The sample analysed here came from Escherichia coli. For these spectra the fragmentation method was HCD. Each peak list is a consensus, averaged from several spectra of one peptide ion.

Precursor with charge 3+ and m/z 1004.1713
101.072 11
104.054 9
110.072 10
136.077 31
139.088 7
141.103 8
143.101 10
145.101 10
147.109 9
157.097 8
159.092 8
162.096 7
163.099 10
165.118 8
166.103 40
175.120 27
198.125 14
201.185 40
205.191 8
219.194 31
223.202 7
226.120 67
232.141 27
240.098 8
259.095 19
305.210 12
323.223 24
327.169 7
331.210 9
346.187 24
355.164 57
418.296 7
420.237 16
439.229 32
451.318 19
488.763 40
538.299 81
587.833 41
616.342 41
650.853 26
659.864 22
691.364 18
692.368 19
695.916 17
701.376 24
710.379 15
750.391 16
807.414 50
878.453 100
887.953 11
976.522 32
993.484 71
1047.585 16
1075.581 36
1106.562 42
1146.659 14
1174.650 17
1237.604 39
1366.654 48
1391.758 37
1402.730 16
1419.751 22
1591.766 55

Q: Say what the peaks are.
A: 101.072 Imm-Q, 104.054 Imm-M, 136.077 Imm-Y, 157.097 internal VG, 159.092 Imm-W, 175.120 y1, 198.125 internal PQ-CO, 226.120 internal PQ, 232.141 y2, 305.210 cleaved tag, 327.169 internal TPQ, 331.210 y3, 346.187 b3^2+, 355.164 internal PQE, 420.237 b1, 439.229 b4^2+, 488.763 b5^2+, 538.299 b6^2+, 587.833 b7^2+, 616.342 b8^2+, 650.853 b9-H2O^2+, 659.864 b9^2+, 691.364 b3, 701.376 b10-H2O^2+, 710.379 b10^2+, 750.391 y6, 807.414 y7, 878.453 y8, 976.522 b5, 993.484 y9, 1047.585 a6, 1075.581 b6, 1106.562 y10, 1146.659 a7, 1174.650 b7, 1237.604 y11, 1366.654 y12, 1391.758 a10, 1402.730 b10-NH3, 1419.751 b10, 1591.766 y14

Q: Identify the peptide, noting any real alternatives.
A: [+304.2054]-DRDWVVVGSTPQEMLDAGYQQVGR [high]